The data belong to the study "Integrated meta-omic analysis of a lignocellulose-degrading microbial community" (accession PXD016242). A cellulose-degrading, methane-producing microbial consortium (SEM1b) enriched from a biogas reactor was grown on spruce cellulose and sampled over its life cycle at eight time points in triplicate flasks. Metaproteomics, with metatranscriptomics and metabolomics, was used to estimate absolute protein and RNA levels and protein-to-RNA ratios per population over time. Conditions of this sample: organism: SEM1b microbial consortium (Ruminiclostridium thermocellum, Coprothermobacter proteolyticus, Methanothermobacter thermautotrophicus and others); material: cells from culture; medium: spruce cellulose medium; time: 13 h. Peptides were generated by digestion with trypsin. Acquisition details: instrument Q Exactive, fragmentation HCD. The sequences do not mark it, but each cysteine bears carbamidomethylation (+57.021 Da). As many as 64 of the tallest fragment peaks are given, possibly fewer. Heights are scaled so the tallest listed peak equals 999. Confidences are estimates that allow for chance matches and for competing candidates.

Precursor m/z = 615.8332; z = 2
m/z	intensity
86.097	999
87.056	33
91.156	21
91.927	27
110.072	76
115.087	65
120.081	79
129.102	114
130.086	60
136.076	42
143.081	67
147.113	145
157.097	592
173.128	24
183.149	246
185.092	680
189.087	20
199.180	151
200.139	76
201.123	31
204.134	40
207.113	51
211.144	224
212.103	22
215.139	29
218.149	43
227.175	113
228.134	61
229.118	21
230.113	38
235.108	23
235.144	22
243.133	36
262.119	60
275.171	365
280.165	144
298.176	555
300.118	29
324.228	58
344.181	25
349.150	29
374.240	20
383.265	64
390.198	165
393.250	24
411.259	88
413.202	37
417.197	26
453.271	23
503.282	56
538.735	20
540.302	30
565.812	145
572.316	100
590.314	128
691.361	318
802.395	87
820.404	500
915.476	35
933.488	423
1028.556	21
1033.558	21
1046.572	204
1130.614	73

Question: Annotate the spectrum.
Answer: imm. L/I at 86.097; y1-H2O at 129.102; y1-NH3 at 130.086; y1 at 147.113; a2 at 157.097; int. PL-CO at 183.149; b2 at 185.092; int. TS at 189.087; int. LL-CO at 199.180; y2-H2O at 200.139; y2-NH3 at 201.123; int. PL at 211.144; int. LE-CO at 215.139; y2 at 218.149; int. LL at 227.175; int. ID at 229.118; int. LE at 243.133; y3 at 275.171; b3-H2O at 280.165; b3 at 298.176; int. PLL at 324.228; int. LET at 344.181; a4 at 383.265; y4 at 390.198; b4-H2O at 393.250; b4 at 411.259; int. TSID at 417.197; int. PLLE at 453.271; y5 at 503.282; b5 at 540.302; y11(2+) at 572.316; y6 at 590.314; y7 at 691.361; y8-H2O at 802.395; y8 at 820.404; y9-H2O at 915.476; y9 at 933.488; y10-H2O at 1028.556; y10 at 1046.572

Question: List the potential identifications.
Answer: SPLLETSIDGAK
Certainty: 0.99

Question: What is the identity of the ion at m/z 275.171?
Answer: m/z 275.171 is identified as y3, representing the last 3 residues (GAK), charge 1+.

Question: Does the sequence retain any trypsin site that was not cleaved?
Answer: No missed sites.

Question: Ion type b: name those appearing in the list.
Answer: b2, b3, b4 and b5.